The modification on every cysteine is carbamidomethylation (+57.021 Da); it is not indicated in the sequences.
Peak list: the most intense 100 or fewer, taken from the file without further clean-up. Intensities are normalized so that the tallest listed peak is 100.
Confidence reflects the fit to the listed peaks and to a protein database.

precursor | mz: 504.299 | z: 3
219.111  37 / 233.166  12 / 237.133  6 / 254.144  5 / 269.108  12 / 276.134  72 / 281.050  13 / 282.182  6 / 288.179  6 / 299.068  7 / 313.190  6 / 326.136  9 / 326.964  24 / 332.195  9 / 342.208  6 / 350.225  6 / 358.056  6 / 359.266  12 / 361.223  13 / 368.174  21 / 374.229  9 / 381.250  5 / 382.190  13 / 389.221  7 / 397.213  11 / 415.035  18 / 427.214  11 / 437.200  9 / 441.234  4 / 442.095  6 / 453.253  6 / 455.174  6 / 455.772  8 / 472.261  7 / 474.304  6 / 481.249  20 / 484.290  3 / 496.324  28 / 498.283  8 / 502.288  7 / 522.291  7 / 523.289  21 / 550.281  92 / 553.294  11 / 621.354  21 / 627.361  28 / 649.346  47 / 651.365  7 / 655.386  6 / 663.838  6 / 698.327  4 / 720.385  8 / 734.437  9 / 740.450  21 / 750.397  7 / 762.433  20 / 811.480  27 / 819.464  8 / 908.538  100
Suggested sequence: TLAFGIPAIMHVLK
Estimated confidence: 90%
Runners-up: none
Mods: none | Share of listed intensity explained: 53% | Precursor neutral mass: 1509.875 Da
Ion assignments: 276.134: int AFG, 282.182: int IPA, 332.195: int LAF, 359.266: y3, 368.174: int MHV, 382.190: int IMH, 389.221: int LAFG, 472.261: b5-H2O, 496.324: y4, 550.281: int PAIMH, 627.361: y5, 649.346: int PAIMHV, 740.450: y6, 811.480: y7, 908.538: y8

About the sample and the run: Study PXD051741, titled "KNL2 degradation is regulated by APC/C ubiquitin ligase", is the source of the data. Sample from Arabidopsis thaliana. Recorded for this sample: extract: IgG bead affinity purification, in-gel tryptic digest. Protease for the digest: trypsin. Measurements were performed with maXis as the instrument.